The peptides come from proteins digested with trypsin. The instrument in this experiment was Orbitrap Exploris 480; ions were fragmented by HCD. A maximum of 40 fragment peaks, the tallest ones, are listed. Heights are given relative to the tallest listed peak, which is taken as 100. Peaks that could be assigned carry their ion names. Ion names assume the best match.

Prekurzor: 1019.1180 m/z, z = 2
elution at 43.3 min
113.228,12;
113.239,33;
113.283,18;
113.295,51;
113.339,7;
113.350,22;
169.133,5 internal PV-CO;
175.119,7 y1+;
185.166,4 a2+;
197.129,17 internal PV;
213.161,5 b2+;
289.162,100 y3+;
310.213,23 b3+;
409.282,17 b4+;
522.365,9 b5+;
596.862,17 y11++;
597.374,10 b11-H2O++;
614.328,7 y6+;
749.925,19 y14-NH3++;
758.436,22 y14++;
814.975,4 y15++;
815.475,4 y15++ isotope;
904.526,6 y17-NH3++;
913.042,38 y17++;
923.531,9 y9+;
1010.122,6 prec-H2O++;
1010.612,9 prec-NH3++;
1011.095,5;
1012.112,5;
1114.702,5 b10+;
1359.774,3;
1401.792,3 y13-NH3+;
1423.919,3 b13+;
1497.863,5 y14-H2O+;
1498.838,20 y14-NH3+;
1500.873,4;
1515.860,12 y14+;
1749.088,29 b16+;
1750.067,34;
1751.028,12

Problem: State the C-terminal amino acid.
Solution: Arginine, i.e. R.

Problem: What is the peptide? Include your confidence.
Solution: VIPVIPPELRPLVPLDGGR (0.99)

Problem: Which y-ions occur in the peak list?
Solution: y1, y3, y6, y9, y11, y14, y15 and y17.